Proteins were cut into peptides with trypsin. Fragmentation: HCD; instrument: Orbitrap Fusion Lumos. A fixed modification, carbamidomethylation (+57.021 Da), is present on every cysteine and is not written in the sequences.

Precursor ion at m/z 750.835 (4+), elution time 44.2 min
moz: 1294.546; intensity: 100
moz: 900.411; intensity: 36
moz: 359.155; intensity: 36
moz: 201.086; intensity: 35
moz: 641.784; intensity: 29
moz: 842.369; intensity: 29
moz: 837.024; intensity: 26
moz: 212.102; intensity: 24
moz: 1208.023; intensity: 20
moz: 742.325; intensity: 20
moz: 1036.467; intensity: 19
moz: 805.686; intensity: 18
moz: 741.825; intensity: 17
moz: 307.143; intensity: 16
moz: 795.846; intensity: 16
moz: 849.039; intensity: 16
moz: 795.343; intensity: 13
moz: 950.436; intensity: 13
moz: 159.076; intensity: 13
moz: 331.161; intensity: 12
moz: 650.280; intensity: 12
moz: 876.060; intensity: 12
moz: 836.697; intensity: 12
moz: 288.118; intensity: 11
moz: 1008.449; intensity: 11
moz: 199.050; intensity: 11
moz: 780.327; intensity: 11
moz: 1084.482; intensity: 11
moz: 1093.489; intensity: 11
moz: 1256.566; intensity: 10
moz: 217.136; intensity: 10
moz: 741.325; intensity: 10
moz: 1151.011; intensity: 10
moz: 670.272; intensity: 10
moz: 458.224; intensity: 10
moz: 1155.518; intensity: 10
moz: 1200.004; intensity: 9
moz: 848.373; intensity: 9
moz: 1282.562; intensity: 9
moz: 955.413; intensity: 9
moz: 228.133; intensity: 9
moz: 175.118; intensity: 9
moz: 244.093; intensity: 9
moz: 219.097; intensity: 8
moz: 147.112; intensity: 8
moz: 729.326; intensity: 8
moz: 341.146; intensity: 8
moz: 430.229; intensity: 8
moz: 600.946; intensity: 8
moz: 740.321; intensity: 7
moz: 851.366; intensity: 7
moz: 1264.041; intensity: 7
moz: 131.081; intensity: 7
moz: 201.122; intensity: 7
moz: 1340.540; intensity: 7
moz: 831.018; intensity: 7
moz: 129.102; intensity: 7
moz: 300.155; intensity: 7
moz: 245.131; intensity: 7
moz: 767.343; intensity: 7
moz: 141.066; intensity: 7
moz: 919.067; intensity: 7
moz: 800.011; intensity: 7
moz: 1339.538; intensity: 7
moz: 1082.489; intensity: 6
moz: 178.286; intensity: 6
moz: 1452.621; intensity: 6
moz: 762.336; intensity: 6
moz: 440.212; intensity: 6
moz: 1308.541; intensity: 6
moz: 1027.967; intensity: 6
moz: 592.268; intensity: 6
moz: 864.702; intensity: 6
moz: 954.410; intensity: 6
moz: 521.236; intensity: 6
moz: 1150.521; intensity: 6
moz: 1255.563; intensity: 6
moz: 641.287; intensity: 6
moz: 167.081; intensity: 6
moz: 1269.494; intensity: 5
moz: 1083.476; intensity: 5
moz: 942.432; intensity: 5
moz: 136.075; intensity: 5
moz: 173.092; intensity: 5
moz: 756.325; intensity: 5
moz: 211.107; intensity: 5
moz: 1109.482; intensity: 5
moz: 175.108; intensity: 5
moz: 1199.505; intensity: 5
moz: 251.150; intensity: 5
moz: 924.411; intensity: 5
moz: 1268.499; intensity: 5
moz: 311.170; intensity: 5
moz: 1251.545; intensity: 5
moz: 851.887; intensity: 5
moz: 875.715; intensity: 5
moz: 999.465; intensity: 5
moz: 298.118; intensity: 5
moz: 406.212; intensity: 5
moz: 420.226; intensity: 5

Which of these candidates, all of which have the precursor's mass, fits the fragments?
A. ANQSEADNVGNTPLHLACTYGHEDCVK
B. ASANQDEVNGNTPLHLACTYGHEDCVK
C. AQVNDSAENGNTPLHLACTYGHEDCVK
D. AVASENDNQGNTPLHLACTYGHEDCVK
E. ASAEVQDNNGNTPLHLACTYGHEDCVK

Candidate E: ASAEVQDNNGNTPLHLACTYGHEDCVK.

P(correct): 0.99
Peaks accounted for:
y15²⁺: 900.411
b4: 359.155
b3-H2O: 212.102
y21²⁺: 1208.023
y18²⁺: 1036.467
y21³⁺: 805.686
y13²⁺ M+1: 795.846
y13²⁺: 795.343
b2: 159.076
a4: 331.161
y5: 650.280
int SAE: 288.118
y19-H2O²⁺: 1084.482
y19²⁺: 1093.489
y11²⁺: 670.272
b5: 458.224
y21-NH3²⁺ M+1: 1200.004
y22³⁺: 848.373
y1: 147.112
y19³⁺: 729.326
b4-H2O: 341.146
a5: 430.229
a2: 131.081
y11 M+1: 1340.540
y1-H2O: 129.102
int AEV: 300.155
y20³⁺: 767.343
b2-H2O: 141.066
y11: 1339.538
y12: 1452.621
b5-H2O: 440.212
y4: 521.236
y10 M+1: 1269.494
immonium Y: 136.075
y21-NH3²⁺: 1199.505
y24³⁺: 924.411
y10: 1268.499
y14²⁺: 851.887
y3: 406.212